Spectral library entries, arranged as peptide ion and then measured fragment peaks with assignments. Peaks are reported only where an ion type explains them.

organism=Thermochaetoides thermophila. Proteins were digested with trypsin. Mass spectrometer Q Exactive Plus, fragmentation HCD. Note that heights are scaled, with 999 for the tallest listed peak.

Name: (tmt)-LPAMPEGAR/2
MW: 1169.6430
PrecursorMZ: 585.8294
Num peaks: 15
158.092 38 y1-NH3
175.118 198 y1
230.170 522 intact tag
284.123 38 internal PEG
303.177 144 y3
315.258 233 a1
343.253 456 b1
511.344 58 b3
512.243 70 y5-NH3
529.272 77 y5
642.383 183 b4
811.375 43 y8-NH3
828.402 999 y8
868.484 60 b6
925.495 37 b7
P(correct): 99%

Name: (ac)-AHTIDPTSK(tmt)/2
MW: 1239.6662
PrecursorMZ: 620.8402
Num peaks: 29
110.071 208 imm. H
221.103 11 internal HT-H2O
223.118 31 a2
230.170 70 intact tag
233.102 15 b2-H2O
239.113 50 internal HT
251.113 271 b2
324.166 50 a3
334.150 188 b3-H2O
352.160 272 b3
376.275 68 y1
437.248 12 a4
447.234 84 b4-H2O
463.306 72 y2
465.243 27 b4
467.223 51 internal HTID
555.310 69 y8-H2O^2
562.260 87 b5-H2O
564.314 26 y8^2
564.355 40 y3
580.271 136 b5
611.834 113 precursor-H2O^2
643.396 29 y4-H2O
661.406 999 y4
758.423 20 y5-H2O
776.433 331 y5
889.517 169 y6
972.556 13 y7-H2O
990.564 160 y7
P(correct): 99%

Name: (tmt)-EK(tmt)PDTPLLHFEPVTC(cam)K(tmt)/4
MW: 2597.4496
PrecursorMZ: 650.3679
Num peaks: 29
110.071 366 imm. H
120.080 50 imm. F
169.133 69 internal PV-CO
197.128 45 internal PV
230.170 65 intact tag
285.134 38 internal HF
376.275 63 y1
396.166 39 internal HFE-H2O
414.176 35 internal HFE
417.240 113 y5^2
464.778 205 b4^2
497.296 212 b9^3
515.301 99 b5^2
536.305 123 y2
546.318 68 b10^3
589.333 235 b11^3
620.370 528 b7^2
621.685 69 b12^3
637.352 362 y3
676.911 817 b8^2
736.420 94 y4
745.441 128 b9^2
815.455 37 y5-H2O
833.474 595 y5
883.497 79 b11^2
944.513 999 y6-H2O
962.516 127 y6
1109.586 70 y7
1352.820 64 b8
P(correct): 99%

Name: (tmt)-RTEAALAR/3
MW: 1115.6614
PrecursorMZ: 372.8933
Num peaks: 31
112.087 204 imm. R-NH3
157.133 136 internal AL-CO
158.092 324 y1-NH3
175.118 999 y1
185.128 129 internal AL
193.639 165 b1^2
229.129 293 y2-NH3
246.155 442 y2
256.165 76 internal AAL
308.683 356 b3^2
342.212 113 y3-NH3
344.201 224 b4^2
359.239 615 y3
366.890 67 precursor-H2O^3
379.720 605 b5^2
430.276 813 y4
436.263 347 b6^2
470.291 442 b2-NH3
471.780 76 b7^2
501.313 695 y5
599.333 587 b3-NH3
612.345 70 y6-H2O
630.356 211 y6
670.370 345 b4-NH3
687.398 151 b4
730.440 167 a5
731.400 254 y7
741.407 177 b5-NH3
758.434 361 b5
843.523 74 a6
871.519 62 b6
P(correct): 99%

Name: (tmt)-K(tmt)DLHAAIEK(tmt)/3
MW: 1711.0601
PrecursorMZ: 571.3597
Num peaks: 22
110.071 421 imm. H
230.169 668 intact tag
251.149 89 internal LH
351.730 958 b2^2
376.274 462 y1
408.271 276 b3^2
449.269 197 y6^2
476.801 999 b4^2
505.316 603 y2
505.812 138 y7^2
512.319 821 b5^2
547.838 830 b6^2
604.383 220 b7^2
618.402 611 y3
668.902 128 b8^2
669.402 130 b8^2 iso1
689.438 982 y4
702.453 435 b2
760.474 954 y5
815.543 116 b3
897.539 194 y6
1010.624 237 y7
P(correct): 99%